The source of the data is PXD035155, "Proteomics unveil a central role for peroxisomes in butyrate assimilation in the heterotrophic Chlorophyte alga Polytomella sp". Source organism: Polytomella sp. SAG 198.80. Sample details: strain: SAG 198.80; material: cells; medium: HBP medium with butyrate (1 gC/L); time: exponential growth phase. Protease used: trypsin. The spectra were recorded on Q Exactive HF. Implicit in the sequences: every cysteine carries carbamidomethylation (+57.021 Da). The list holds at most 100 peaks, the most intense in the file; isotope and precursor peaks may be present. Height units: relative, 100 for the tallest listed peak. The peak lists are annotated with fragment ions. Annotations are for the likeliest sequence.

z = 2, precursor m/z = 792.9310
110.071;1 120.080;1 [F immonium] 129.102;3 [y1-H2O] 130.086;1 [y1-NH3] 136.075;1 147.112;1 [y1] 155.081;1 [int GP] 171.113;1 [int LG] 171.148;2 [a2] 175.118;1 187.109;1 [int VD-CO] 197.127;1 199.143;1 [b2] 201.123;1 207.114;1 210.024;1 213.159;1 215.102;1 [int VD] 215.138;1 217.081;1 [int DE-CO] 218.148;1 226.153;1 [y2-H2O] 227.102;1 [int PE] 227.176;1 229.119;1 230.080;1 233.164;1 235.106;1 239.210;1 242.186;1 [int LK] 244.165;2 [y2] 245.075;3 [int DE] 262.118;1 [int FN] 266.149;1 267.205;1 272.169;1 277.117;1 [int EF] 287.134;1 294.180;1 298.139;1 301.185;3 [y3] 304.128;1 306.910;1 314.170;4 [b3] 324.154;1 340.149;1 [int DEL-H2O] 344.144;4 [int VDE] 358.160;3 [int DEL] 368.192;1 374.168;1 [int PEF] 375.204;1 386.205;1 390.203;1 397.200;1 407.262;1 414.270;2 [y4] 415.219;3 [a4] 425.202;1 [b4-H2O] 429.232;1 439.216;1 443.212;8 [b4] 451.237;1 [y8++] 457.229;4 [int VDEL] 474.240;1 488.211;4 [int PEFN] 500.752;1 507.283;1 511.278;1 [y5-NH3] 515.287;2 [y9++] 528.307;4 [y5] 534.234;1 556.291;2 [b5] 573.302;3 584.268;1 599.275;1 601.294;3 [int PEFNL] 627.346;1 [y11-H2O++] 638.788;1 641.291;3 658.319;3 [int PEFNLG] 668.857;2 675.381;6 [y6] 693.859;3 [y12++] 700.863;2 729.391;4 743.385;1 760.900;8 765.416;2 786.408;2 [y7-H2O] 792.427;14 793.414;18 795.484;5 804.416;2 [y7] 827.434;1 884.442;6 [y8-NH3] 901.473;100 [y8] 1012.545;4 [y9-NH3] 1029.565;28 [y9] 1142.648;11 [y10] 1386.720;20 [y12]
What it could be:
1. VVDELKPEFNLGPK (prob. 0.99)
Chemical formula: C73H117N17O22 | Theoretical neutral mass: 1583.8559 Da | From protein: Guanine nucleotide-binding protein subunit beta-like protein (PPAR00522_LOCUS1000, A0A7S0UK89) | Location: 268-281 | Residues whose order the peaks leave open: none